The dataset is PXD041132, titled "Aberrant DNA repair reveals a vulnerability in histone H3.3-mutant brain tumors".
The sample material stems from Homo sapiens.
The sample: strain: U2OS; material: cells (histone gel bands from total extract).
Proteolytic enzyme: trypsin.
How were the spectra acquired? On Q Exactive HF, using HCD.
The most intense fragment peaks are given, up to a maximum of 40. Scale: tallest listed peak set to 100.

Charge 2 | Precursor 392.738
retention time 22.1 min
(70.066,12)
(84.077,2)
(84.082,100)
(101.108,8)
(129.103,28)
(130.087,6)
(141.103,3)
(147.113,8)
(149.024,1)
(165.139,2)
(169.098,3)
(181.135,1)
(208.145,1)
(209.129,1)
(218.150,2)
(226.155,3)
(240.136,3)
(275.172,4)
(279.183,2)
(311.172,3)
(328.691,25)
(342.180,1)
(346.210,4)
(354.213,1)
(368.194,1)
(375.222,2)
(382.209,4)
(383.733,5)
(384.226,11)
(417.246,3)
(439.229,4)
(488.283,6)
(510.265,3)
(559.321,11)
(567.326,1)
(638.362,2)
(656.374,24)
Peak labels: 147.113 y1; 218.150 y2; 275.172 y3; 346.210 y4; 417.246 y5; 209.129 y5++; 488.283 y6; 559.321 y7; 656.374 y8; 328.691 y8++; 226.155 b2; 567.326 b7; 638.362 b8; 129.103 y1-H2O; 130.087 y1-NH3; 208.145 b2-H2O; 279.183 b3-H2O; 311.172 b8-NH3++; 101.108 a1; 383.733 precursor-H2O++; 384.226 precursor-NH3++; 141.103 int(PA-CO); 169.098 int(PA); 240.136 int(PAA); 382.209 int(PAAAA); 439.229 int(PAAAAG); 70.066 imm(P); 84.082 imm(K-NH3)
Proposed peptide: KPAAAAGAK, 99%
Modified residues: none
Theoretical neutral mass: 783.4603 Da
Matched intensity: 95%
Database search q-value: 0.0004
Protein match: Histone H1.4 (H1-4, P10412)
Residues: 160-168
Organism: Homo sapiens
Observed mass: 783.461 Da
Residues the ladder does not order: none